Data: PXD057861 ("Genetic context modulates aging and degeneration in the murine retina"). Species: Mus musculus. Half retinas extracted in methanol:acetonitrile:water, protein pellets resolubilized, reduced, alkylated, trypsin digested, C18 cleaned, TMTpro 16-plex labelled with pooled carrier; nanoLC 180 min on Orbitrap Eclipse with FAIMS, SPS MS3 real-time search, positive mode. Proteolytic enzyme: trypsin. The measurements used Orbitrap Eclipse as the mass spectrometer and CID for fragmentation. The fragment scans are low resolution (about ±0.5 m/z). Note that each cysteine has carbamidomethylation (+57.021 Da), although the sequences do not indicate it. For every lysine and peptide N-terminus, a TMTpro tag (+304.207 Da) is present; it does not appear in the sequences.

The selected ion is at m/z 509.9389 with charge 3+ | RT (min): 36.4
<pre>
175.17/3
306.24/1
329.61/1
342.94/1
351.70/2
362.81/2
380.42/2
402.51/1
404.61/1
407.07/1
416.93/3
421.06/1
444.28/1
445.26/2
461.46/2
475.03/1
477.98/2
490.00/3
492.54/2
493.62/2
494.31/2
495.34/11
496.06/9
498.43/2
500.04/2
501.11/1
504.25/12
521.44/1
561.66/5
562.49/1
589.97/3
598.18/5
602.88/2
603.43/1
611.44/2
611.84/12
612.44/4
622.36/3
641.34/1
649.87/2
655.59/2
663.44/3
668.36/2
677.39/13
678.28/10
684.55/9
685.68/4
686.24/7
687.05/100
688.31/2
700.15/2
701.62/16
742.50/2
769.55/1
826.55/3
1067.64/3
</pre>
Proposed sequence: RPGSGFTNTMR (confidence 99%)
Calculated monoisotopic mass: 1526.7948 Da | Precursor error: +0.0 ppm | From protein: Pyruvate kinase PKM (Pkm, P52480) | Location: 516-526 | Observed mass: 1526.795 Da | Peptide ends: one end was not made by the enzyme
Peak labels: [(175.17, "y1+"), (622.36, "y5+"), (826.55, "y7+"), (1067.64, "y10+"), (561.66, "b8++"), (611.84, "b9++"), (677.39, "b10++"), (684.55, "b4-H2O+"), (495.34, "b7-H2O++"), (685.68, "b4-H2O+ 13C")]